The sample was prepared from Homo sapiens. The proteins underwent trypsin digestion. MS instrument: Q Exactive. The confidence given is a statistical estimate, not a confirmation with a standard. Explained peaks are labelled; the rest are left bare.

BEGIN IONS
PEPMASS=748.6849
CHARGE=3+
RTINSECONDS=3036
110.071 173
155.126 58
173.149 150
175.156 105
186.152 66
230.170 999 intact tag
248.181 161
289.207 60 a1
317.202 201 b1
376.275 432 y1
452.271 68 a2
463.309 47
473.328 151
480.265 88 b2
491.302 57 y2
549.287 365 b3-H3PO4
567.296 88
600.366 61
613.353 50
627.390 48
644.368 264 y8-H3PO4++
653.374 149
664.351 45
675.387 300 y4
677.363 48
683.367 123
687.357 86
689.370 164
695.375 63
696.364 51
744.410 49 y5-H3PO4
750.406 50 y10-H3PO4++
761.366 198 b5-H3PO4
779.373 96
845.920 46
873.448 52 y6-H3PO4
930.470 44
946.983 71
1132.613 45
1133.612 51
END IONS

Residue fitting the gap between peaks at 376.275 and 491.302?
The residue matching the gap of 115.027 is aspartate (D), residue mass 115.027.

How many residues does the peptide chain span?
The peptide is 13 residues long.

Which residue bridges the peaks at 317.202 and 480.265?
The residue matching the gap of 163.063 is tyrosine (Y), residue mass 163.063.

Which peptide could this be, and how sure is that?
[TMT6plex]-SYS[Phospho]PDGK[TMT6plex]ES[Phospho]PSDK[TMT6plex] (prob. 98%)

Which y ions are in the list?
y1, y2 and y4.

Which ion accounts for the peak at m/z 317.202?
The peak at m/z 317.202 is assigned to b1, which represents the first residue (S), charge 1+.

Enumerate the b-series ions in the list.
b1 and b2.

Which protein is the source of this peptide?
Matrin-3 (MATR3, P43243), residues 596 to 608.